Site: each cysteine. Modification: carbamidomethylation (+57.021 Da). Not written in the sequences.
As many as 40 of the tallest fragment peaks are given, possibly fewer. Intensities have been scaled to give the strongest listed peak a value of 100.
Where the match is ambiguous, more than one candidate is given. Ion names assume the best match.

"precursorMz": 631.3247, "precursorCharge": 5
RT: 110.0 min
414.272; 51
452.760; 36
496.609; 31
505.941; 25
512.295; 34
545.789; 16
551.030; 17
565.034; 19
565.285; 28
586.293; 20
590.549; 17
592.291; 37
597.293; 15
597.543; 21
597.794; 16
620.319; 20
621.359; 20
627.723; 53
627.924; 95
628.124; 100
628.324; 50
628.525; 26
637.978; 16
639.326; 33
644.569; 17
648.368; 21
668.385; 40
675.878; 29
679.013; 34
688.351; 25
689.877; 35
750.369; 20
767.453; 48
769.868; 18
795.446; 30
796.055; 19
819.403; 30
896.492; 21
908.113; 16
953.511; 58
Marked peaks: 414.272 is y4, 648.368 is y6 +SF, 795.446 is y7 +F, 896.492 is y8 +T, 953.511 is y9 +G, 545.789 is y10++ +H, 769.868 is y14++, 819.403 is y15++ +V, 592.291 is y16+++ +H, 637.978 is y17+++ +H, 750.369 is y20+++ +VTH, 796.055 is y21+++ +H, 512.295 is b4, 668.385 is b6 +VG, 767.453 is b7 +V, 452.760 is b8++ +H, 689.877 is b12++, 505.941 is b13+++ +H, 620.319 is b16+++ +VED, 639.326 is b17+++ +G, 688.351 is b18+++ +F, 627.723 is p-H2O^5, 627.924 is p-NH3^5, 628.124 is p-NH3^5 iso1, 628.324 is p-NH3^5 iso2, 628.525 is p-NH3^5 iso3
Leading candidate: RLQNVGVHVTHHHVEDGFHGTFSFPGLK (confident)
Chemical formula: C143H210N44O38
Share of listed intensity explained: 76%
Protein: Arylacetamide deacetylase (Aadac, Q99PG0)
Location: 354-381
Species: Mus musculus
Neutral mass: 3151.587 Da
Order taken from the database: R1-N4, V5-G6, V9-H11, E15-D16, S23-F24, P25-K28

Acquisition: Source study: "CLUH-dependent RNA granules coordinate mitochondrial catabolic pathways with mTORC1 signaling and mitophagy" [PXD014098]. The sample under study is from Mus musculus. The study asks how the mRNA-binding protein CLUH organises mitochondrial metabolism in liver cells in response to nutrients. Label-free proteomics compared primary hepatocytes from liver-specific Cluh knockout mice and wild-type littermates, under basal glucose-rich medium and after 2 h of HBSS starvation. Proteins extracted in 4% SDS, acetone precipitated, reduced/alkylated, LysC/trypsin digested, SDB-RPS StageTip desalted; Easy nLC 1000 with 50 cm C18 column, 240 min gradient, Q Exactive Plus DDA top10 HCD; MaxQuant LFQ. Conditions of this sample: material: primary hepatocytes; genotype: liver-specific Cluh knockout. The proteins were cleaved with trypsin. Precursor fragmentation: HCD.